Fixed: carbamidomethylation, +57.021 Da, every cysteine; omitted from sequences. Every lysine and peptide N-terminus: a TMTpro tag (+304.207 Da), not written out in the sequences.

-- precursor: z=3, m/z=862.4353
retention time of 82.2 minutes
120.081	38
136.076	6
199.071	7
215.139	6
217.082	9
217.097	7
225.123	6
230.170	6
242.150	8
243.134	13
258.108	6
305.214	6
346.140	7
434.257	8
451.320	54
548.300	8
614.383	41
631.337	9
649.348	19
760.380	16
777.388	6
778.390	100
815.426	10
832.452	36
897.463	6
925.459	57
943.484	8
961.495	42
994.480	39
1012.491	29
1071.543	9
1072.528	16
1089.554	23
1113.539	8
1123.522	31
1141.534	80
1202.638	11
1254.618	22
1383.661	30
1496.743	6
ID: ENTEFSELELQEW[Dioxidation]YK
Confidence in the match: 90%
PTMs: dioxidation on W13
Formula: C104[13C]14H175N21[15N]4O39
Precursor mass error: +0.4 ppm
Share of listed intensity explained: 97%
Bond coverage: 14 of 14
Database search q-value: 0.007
Neutral mass: 2584.284 Da
Stretches of unproven order: none
Peaks accounted for:
- immonium F, 120.08
- immonium Y, 136.08
- int. SE-H2O, 199.07
- int. EL-CO, 215.14
- int. SE, 217.08
- int. EL-H2O, 225.12
- int. LQ, 242.15
- int. EL, 243.13
- int. QE, 258.11
- tag ion, 305.21
- b1, 434.26
- y1, 451.32
- b2, 548.30
- y2, 614.38
- b3-H2O, 631.34
- b3, 649.35
- b4-H2O, 760.38
- b4, 778.39
- y3-NH3, 815.43
- y3, 832.45
- a5, 897.46
- b5, 925.46
- y4-H2O, 943.48
- y4, 961.50
- b6-H2O, 994.48
- b6, 1012.49
- y5-H2O, 1071.54
- y5-NH3, 1072.53
- y5, 1089.55
- a7, 1113.54
- b7-H2O, 1123.52
- b7, 1141.53
- y6, 1202.64
- b8, 1254.62
- b9, 1383.66
- b10, 1496.74

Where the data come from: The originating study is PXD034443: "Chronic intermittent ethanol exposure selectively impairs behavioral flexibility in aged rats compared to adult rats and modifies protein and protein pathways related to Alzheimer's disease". The sample comes from Rattus norvegicus. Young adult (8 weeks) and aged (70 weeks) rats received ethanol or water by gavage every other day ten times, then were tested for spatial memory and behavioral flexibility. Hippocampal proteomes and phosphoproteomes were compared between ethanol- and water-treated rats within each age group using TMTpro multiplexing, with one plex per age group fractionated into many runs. Enzyme used for proteolysis: trypsin. The spectra were recorded on Q Exactive HF.